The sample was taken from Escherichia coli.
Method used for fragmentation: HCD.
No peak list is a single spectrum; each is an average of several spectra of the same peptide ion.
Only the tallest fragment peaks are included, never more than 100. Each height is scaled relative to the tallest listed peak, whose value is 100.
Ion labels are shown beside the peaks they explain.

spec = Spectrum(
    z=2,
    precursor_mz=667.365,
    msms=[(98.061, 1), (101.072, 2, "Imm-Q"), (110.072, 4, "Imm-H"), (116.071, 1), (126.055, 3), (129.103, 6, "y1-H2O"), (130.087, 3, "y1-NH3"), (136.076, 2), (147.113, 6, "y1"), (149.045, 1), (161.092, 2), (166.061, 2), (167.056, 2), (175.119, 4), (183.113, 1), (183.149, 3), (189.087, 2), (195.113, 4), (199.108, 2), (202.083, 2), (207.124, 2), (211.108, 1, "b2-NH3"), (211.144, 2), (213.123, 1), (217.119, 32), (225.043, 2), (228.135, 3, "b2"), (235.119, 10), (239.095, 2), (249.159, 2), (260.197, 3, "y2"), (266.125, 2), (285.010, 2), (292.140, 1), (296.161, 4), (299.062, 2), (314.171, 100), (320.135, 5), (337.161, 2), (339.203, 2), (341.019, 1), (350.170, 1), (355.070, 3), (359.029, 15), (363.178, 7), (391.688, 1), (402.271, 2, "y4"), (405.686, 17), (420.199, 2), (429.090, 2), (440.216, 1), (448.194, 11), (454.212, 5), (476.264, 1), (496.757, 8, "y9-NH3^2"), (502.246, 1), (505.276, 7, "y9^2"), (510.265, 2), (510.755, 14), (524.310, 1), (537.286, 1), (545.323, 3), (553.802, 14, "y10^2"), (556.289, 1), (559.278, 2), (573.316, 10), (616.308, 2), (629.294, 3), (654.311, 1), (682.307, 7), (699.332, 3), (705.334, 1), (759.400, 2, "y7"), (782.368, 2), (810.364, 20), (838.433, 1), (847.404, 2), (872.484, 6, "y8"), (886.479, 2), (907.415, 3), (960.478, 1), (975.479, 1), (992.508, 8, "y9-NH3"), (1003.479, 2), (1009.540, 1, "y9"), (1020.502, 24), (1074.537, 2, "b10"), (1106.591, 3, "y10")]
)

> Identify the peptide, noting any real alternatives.
LNPHLQNDAALK
Chance of being right: 99%